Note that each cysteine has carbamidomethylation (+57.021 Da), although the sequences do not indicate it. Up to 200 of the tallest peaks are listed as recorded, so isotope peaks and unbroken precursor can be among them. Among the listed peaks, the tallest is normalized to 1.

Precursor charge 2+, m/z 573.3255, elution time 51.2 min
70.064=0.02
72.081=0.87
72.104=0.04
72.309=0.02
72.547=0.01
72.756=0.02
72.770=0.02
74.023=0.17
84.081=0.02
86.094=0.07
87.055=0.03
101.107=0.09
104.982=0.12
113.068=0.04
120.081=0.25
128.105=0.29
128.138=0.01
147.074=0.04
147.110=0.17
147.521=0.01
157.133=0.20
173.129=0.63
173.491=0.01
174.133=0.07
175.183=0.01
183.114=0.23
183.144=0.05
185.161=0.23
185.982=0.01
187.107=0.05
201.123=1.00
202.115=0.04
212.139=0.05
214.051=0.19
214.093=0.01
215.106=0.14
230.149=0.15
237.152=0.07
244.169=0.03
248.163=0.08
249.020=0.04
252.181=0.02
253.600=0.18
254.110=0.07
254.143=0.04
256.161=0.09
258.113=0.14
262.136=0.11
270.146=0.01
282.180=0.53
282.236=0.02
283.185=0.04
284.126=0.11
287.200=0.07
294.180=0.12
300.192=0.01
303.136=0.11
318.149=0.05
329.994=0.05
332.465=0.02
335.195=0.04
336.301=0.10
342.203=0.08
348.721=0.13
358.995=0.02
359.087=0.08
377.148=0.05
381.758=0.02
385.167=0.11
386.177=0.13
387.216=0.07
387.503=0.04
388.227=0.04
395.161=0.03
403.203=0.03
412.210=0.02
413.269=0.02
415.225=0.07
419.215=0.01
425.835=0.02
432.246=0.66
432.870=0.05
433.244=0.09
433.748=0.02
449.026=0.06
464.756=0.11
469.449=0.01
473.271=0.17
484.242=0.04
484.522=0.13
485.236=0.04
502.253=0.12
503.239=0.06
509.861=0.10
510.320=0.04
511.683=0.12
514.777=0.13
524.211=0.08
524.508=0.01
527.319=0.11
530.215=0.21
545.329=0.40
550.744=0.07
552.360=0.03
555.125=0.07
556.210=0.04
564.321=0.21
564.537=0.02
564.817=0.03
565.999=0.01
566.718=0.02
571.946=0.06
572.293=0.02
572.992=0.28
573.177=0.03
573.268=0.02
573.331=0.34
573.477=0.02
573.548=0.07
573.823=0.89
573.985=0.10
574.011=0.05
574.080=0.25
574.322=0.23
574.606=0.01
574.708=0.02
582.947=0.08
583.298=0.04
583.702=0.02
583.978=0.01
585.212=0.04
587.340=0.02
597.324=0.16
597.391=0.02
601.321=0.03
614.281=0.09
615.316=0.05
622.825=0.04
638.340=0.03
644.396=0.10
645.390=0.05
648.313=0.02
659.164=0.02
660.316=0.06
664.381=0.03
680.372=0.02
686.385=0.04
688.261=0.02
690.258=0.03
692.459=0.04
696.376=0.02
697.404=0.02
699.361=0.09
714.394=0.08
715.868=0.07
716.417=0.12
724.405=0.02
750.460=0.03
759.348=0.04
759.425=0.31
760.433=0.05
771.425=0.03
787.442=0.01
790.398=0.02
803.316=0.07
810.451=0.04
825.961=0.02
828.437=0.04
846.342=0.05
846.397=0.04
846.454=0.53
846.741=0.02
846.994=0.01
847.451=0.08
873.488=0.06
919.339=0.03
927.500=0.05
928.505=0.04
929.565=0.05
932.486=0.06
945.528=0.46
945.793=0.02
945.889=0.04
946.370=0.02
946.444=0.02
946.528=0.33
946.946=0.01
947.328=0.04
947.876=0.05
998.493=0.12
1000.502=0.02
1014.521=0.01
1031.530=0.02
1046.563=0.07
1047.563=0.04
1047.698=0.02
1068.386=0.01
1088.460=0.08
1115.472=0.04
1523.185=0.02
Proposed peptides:
- VTVSDVLPSTK (confident, 99%)
Elemental formula: C50H88N12O18
Precursor error: +2.2 ppm
Share of listed intensity explained: 42%
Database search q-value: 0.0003
Observed mass: 1144.636 Da
Order taken from the database: T10-K11
Identified fragments:
b2 201.123
immonium V 72.081
y4 432.246
a2 173.129
y8 846.454
b3-H2O 282.180
y9 945.528
y5 545.329
y7 759.425
b2-H2O 183.114
p-H2O++ 564.321
y9++ 473.271
y2-H2O 230.149
y10-H2O++ 514.777
b5 502.253
y9-NH3++ 464.756
y5-H2O 527.319
y6 644.396
immonium K 101.107
b7 714.394
y2 248.163
y8 iso1 847.451
immonium L/I 86.094
b4 387.216
y4-NH3 415.225
y10 1046.563
a2 iso1 174.133
internal VS 187.107
y7 iso1 760.433
y9-H2O 927.500
b6-H2O 583.298
y9-H2O iso1 928.505
b3-H2O iso1 283.185
y10 iso1 1047.563
y8-H2O 828.437
y3 335.195
b5-H2O 484.242
b6 601.321
p-H2O++ iso1 564.817
immonium P 70.064
immonium K-NH3 84.081
b3 300.192

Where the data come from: The specimen is from Morus alba. Proteolytic enzyme: trypsin. Instrument = 6550 iFunnel Q-TOF LC/MS; fragmentation = CID.